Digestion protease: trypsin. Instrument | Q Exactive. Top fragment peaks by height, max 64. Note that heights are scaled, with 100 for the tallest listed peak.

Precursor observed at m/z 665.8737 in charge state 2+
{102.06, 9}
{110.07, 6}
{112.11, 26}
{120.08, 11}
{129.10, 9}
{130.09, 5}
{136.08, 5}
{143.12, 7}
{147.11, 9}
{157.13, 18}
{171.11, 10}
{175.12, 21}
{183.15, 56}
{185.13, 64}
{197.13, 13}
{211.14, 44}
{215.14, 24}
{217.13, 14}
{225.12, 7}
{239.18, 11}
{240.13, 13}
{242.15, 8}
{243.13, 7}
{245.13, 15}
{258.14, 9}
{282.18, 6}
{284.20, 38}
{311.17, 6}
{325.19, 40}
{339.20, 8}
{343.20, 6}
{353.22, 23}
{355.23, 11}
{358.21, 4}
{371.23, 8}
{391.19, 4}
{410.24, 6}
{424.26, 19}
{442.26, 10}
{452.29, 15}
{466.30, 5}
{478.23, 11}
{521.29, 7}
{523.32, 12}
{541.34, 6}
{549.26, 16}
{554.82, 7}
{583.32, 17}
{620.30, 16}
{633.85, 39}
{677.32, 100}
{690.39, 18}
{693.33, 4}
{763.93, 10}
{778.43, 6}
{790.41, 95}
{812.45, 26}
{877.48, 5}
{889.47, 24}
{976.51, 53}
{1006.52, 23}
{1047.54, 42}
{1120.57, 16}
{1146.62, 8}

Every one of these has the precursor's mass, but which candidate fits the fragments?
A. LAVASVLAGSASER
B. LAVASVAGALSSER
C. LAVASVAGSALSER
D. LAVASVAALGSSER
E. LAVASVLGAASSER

Answer: E (LAVASVLGAASSER).

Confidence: near certain
Assigned peaks: 677.32 y7, 790.41 y8, 185.13 b2, 976.51 y10, 1047.54 y11, 284.20 b3, 889.47 y9, 175.12 y1, 424.26 b5-H2O, 157.13 a2, 549.26 y5, 620.30 y6, 240.13 internal-VAS-H2O, 523.32 b6-H2O, 478.23 y4, 355.23 b4, 171.11 internal-AV, 442.26 b5, 102.06 immonium E, 258.14 internal-VAS, 1146.62 y12, 371.23 internal-ASVL, 242.15 internal-AVA, 143.12 internal-AV-CO, 541.34 b6, 391.19 y3